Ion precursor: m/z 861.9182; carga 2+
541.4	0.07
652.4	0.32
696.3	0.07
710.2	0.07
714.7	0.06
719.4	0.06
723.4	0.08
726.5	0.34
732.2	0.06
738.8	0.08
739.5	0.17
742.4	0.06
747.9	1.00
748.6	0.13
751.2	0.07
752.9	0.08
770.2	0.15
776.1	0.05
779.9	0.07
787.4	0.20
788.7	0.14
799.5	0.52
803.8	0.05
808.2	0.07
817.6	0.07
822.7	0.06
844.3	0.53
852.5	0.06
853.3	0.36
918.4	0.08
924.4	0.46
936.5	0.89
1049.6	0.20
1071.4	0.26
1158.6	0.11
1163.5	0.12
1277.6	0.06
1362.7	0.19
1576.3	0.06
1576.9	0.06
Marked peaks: y6 at 652.4 | y7 at 799.5 | y8 at 936.5 | y9 at 1049.6 | y10 at 1163.5 | y11 at 1277.6 | y12^2 at 719.4 | y13^2 at 747.9 | b7 at 787.4 | b8 at 924.4 | b9 at 1071.4 | b10 at 1158.6 | b12 at 1362.7 | b14 at 1576.9 | b14^2 at 788.7 | y8-H2O at 918.4 | y13-H2O^2 at 738.8 | b7-NH3 at 770.2 | parent-H2O^2 at 853.3
Candidate: VEGC(cam)NNIHFSGFTLK
ID confidence: near certain, 99%
PTMs: carbamidomethylation on C4 | Formula: C76H115N21O23S | Mass error: +1.3 ppm | Bond coverage: 11 of 14 | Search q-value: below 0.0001 | Protein: Endo-xylogalacturonan hydrolase A like protein (BN1708_016733, A0A0G4MZM0) | Organism: Verticillium longisporum | Neutral mass: 1721.822 Da | Stretches of unproven order: V1-E2, G11-F12, T13-L14

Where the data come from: Source organism: Verticillium longisporum. Conditions of this sample: strain: Vl43; material: culture supernatant (exoproteome); medium: simulated xylem medium; time: 4 days in test medium after 4 days pre-culture. Digestion was done with trypsin. MS2 spectra: CID, acquired on LTQ Orbitrap Velos. MS2 resolution: low (0.5 m/z tolerance).